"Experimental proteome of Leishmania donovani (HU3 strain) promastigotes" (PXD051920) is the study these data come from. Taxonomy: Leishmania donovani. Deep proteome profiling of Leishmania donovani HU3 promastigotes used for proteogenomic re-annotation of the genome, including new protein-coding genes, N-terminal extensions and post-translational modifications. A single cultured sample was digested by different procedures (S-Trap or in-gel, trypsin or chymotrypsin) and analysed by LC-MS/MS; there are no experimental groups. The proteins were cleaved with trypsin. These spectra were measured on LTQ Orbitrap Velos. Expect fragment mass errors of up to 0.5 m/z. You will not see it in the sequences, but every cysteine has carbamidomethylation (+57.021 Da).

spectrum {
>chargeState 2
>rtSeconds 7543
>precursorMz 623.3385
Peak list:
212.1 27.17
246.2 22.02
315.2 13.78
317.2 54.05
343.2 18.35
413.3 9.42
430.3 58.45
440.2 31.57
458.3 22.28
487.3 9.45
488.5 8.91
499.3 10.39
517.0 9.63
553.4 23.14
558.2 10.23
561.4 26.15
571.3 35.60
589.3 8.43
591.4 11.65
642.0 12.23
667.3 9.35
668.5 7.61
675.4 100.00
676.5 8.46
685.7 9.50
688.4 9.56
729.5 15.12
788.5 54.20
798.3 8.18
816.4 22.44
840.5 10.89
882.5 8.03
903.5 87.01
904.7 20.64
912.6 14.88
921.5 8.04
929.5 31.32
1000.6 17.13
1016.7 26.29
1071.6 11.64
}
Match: ASALDINMIAAR
Assignment confidence: 99%
Other candidates: none found
Molecular formula: C52H92N16O17S
Calculated monoisotopic mass: 1244.6547 Da
Precursor error: +6.2 ppm
Backbone bonds with an ion: 9 of 11
Observed mass: 1244.662 Da
Order not shown by the fragments: A1-A3
Ion assignments:
212.1,b3-H2O
246.2,y2
315.2,a4
317.2,y3
343.2,b4
413.3,y4-NH3
430.3,y4
440.2,b5-H2O
458.3,b5
553.4,b6-H2O
561.4,y5
571.3,b6
675.4,y6
676.5,y6+i
788.5,y7
798.3,b8-H2O
816.4,b8
903.5,y8
904.7,y8+i
912.6,b9-NH3
929.5,b9
1000.6,b10
1016.7,y9
1071.6,b11